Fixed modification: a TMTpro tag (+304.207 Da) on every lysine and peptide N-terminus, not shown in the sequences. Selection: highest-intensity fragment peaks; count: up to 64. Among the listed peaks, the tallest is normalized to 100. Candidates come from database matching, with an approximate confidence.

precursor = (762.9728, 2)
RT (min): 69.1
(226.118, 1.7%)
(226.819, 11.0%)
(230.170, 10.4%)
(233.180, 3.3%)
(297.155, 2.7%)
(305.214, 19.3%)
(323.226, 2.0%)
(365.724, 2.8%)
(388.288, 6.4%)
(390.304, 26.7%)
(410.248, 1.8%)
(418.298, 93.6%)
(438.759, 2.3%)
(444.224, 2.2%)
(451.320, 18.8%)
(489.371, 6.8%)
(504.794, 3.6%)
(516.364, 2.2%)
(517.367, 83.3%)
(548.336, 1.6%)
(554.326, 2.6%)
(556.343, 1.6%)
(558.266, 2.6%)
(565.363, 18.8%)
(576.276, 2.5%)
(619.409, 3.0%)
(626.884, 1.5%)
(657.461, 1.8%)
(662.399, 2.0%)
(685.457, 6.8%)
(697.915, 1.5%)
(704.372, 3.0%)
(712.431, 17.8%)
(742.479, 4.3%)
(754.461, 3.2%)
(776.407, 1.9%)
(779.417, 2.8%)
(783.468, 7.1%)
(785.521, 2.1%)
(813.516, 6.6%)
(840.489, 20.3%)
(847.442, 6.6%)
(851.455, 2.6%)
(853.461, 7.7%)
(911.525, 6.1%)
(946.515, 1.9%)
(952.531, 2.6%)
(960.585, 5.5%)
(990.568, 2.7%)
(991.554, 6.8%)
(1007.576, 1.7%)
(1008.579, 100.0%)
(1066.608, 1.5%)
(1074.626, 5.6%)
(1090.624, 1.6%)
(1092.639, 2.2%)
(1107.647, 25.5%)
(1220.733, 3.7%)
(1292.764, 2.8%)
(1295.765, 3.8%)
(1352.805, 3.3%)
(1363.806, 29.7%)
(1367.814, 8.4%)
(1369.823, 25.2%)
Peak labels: y7 at 1008.579; b1 at 418.298; b2 at 517.367; a1 at 390.304; y8 at 1107.647; y5 at 840.489; intact tag at 305.214; y1 at 451.320; y2 at 565.363; y3 at 712.431; y4 at 783.468; b4 at 685.457; a2 at 489.371; y7-NH3 at 991.554; b6 at 813.516; y6 at 911.525; b8 at 1074.626; b7 at 960.585; b5 at 742.479; y7++ at 504.794; prec-NH3++ at 754.461; internal PAGA at 297.155; y8++ at 554.326; internal PAGAFN at 558.266; internal PAGAF at 444.224; a6 at 785.521; a4 at 657.461; internal PAG at 226.118; y8-NH3 at 1090.624; y2-NH3 at 548.336
Top candidate: IVPAGAFNK
Match probability: 99%
Mass error: -0.7 ppm
Matched intensity: 75%
Cleavages seen: 8 of 8
Taxon: Bdellovibrio bacteriovorus
Residues whose order the peaks leave open: none

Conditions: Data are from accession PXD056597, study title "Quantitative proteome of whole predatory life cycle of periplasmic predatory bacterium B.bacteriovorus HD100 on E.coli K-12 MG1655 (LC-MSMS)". This one is from Bdellovibrio bacteriovorus HD100. Sample conditions: strain: HD100 and K-12 MG1655; material: cell pellet; genotype: wild type; medium: Ca/HEPES buffer. Proteins were proteolysed with trypsin. The data come from Orbitrap Fusion Lumos.